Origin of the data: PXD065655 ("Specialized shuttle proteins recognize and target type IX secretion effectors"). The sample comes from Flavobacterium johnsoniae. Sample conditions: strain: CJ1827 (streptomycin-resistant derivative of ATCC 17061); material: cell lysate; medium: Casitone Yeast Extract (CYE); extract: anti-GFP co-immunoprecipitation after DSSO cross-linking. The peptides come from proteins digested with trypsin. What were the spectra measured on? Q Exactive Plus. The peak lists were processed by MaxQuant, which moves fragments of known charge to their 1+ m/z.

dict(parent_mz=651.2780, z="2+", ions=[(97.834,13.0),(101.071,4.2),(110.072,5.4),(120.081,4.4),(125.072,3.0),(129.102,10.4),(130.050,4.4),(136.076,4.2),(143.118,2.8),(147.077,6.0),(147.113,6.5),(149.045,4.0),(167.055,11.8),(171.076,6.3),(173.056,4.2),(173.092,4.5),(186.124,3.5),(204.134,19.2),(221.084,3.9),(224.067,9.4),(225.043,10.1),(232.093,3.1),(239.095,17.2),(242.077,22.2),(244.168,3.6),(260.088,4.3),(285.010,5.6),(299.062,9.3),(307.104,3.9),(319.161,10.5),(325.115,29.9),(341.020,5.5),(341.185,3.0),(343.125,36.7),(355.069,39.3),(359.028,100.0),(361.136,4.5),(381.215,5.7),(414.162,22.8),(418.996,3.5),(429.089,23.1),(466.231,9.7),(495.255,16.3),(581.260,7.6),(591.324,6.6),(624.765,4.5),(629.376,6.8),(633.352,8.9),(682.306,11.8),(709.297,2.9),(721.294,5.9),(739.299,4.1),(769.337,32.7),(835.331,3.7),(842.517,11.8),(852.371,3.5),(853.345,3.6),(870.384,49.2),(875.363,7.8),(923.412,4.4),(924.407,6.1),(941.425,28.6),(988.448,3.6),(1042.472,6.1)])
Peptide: [+27.9949]-GSSTATSTDFDGK
Estimated confidence: more likely than not
Lower-ranked matches: GS[+27.9949]STATSTDFDGK (less likely)
Fragment assignments (first sequence):
147.11: y1
204.13: y2
319.16: y3
466.23: y4
581.26: y5
682.31: y6
769.34: y7
870.38: y8
941.43: y9
1042.47: y10
173.06: b2
260.09: b3
361.14: b4
129.10: y1-H2O
186.12: y2-H2O
852.37: y8-H2O
923.41: y9-H2O
242.08: b3-H2O
343.13: b4-H2O
414.16: b5-H2O
232.09: a3
173.09: int. TA
120.08: immonium F